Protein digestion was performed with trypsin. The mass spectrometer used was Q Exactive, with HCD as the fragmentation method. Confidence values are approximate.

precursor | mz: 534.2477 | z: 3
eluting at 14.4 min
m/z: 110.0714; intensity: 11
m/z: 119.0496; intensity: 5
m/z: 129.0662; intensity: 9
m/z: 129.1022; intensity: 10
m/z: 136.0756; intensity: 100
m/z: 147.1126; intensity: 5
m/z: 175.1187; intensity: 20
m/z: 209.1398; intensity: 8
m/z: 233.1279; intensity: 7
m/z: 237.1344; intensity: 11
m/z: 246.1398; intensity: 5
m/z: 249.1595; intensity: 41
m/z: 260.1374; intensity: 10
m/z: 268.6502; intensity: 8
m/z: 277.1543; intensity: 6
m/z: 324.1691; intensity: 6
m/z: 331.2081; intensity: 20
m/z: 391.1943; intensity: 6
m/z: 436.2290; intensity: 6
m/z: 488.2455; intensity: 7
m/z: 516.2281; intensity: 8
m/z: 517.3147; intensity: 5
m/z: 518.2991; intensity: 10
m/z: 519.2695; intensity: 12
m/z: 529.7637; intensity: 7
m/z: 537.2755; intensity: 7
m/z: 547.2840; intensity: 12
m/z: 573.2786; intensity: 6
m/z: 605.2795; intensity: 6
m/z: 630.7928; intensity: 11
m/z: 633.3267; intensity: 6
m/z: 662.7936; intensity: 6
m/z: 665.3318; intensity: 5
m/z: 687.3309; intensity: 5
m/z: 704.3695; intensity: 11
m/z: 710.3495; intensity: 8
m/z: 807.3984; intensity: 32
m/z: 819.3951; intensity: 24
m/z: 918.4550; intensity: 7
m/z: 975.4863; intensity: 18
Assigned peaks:
y1 +R	175.1187
y3 +TD	391.1943
y5 +NK	633.3267
y6 +A	704.3695
y7 +D	819.3951
y8 +V	918.4550
y9 +G	975.4863
y9(2+)	488.2455
y11(2+) +SM(ox)	605.2795
y12(2+) +D	662.7936
b2 +YL	277.1543
y11-CH4SO(2+)	573.2786
y12-CH4SO(2+)	630.7928
a2	249.1595
Y immonium	136.0756
Interpretation: YLDSM(ox)GVDANKTDR (prob. 99%)
PTMs: oxidation on M5 | Elemental formula: C65H105N19O26S | Mass error: +0.9 ppm | Matched intensity: 55% | Backbone bonds with an ion: 9 of 13 | Stretches of unproven order: Y1-L2, S4-M5, N10-K11, T12-D13